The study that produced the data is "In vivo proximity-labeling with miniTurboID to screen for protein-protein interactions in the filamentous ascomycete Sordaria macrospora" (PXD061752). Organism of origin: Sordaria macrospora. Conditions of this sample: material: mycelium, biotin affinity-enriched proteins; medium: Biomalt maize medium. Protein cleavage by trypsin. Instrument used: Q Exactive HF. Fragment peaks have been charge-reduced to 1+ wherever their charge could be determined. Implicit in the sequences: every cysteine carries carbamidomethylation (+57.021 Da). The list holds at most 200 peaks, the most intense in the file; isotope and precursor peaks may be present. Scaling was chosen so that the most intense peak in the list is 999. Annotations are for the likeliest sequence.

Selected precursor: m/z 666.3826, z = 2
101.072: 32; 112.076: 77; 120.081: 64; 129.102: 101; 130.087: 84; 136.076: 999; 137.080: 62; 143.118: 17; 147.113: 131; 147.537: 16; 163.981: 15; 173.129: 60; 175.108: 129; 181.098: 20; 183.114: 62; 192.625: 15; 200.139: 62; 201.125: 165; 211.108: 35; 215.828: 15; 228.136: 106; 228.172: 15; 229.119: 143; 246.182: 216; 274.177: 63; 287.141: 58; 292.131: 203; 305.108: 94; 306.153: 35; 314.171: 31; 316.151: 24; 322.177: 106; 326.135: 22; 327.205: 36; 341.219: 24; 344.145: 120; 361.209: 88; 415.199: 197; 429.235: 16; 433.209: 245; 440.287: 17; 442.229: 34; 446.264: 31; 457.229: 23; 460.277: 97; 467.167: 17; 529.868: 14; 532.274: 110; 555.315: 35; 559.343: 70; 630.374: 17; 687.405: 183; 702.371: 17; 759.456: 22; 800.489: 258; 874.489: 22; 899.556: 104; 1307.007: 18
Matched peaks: y1 (147.113), y2 (246.182), y3 (361.209), y4 (460.277), y5 (559.343), y7 (687.405), y8 (800.489), y9 (899.556), b3 (433.209), b4 (532.274), y1-18 (129.102), y1-17 (130.087), y2-18 (228.172), b2-18 (287.141), b3-18 (415.199), QV-28 internal (200.139), QV internal (228.136), YQ internal (292.131), VVD internal (314.171), GAVV internal (327.205), QVI internal (341.219), Q immonium (101.072), Y immonium (136.076), Y immonium 13C (137.080)
Top hit: (+27.99)-IYQVIGAVVDVK
How sure: 0.90
Other contenders: none close
PTMs: formylation on the N-terminus | Monoisotopic mass: 1330.7497 Da | Mass error: +0.7 ppm | Bond coverage: 8 of 11 | Stretches of unproven order: I1-Q3, G6-A7